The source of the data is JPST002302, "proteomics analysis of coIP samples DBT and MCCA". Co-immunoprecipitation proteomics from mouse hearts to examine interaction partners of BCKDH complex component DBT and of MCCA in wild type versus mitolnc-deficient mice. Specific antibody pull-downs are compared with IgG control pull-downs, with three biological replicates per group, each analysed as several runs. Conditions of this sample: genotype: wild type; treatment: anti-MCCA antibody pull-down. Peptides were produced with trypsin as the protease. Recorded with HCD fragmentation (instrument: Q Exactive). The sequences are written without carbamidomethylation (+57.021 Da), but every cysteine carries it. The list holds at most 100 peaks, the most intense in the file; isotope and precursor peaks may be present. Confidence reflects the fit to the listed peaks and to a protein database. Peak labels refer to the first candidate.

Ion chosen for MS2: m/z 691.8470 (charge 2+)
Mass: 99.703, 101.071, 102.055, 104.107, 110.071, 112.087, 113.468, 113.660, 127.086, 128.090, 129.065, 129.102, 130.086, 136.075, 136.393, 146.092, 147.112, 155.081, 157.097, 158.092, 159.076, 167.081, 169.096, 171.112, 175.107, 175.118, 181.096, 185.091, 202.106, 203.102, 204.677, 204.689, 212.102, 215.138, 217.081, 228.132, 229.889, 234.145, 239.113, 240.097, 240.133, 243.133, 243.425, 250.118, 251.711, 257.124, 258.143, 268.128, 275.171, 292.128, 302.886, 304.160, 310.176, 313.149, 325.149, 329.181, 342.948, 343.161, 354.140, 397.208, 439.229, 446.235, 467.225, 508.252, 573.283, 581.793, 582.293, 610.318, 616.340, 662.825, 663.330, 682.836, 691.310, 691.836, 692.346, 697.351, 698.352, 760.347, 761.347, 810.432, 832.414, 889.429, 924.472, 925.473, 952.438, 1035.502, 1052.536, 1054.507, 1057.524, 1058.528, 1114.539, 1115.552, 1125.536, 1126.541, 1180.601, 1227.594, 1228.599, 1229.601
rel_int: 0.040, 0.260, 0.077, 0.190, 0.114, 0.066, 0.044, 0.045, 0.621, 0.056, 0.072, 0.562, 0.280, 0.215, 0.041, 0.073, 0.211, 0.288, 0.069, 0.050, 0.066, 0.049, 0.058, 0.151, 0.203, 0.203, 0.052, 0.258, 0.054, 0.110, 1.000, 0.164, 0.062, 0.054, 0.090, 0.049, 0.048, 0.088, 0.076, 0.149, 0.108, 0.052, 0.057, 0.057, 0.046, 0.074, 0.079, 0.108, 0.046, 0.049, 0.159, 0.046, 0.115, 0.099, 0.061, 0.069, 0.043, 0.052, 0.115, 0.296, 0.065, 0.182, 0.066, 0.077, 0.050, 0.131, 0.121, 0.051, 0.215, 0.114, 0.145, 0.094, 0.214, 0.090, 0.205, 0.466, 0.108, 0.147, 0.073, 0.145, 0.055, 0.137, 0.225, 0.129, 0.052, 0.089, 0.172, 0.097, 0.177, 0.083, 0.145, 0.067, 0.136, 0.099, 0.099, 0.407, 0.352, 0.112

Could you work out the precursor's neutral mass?
First m/z − 1.00728, then × 2: 1381.679 Da.

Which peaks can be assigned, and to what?
147.112 (y1), 310.176 (y2), 397.208 (y3), 610.318 (y5), 697.351 (y6), 810.432 (y7), 924.472 (y8), 1052.536 (y9), 1180.601 (y10), 203.102 (b2), 129.102 (y1-18), 130.086 (y1-17), 1035.502 (y9-17), 581.793 (y10-18^2), 185.091 (b2-18), 313.149 (b3-18), 175.107 (a2), 682.836 (prec-18^2), 101.071 (immonium Q), 136.075 (immonium Y), 582.293 (y10-18^2 isotope), 698.352 (y6 isotope), 925.473 (y8 isotope)

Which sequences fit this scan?
1. TTQQNISNVSYK | confident, 99%